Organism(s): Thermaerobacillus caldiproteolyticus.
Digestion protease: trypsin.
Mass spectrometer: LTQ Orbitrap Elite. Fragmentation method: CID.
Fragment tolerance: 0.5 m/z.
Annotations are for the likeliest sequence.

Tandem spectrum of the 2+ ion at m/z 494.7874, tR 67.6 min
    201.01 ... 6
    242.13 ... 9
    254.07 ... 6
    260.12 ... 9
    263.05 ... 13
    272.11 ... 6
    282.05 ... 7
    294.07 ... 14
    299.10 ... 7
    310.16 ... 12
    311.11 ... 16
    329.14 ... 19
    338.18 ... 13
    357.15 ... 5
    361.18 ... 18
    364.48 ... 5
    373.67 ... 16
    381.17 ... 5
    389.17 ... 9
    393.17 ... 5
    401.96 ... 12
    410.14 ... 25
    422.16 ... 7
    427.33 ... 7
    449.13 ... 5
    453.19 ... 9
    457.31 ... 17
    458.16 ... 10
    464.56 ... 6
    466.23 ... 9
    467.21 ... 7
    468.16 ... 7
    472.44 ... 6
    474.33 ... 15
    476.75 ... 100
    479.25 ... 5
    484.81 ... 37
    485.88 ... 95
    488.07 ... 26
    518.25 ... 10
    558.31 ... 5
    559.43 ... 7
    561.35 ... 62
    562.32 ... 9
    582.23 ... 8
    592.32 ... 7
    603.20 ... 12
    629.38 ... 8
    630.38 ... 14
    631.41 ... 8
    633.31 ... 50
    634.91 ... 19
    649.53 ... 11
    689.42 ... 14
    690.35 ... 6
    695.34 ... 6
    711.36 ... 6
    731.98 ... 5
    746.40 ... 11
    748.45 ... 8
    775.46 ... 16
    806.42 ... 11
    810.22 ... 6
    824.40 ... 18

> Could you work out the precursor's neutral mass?
From (m/z − 1.00728) × 2 we get 987.560 Da.

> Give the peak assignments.
y2 = 260.12, y3 = 361.18, y4 = 474.33, y5 = 561.35, y6 = 689.42, y7^2+ = 401.96, y2-18 = 242.13, y4-17 = 457.31, b3-18 = 282.05, b4-18 = 410.14, b7-18 = 711.36, b8-18 = 824.40, a3 = 272.11, precursor-18^2+ = 485.88, y5 M+1 = 562.32, y6 M+1 = 690.35

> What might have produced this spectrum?
* EGLQSLTLK (0.99)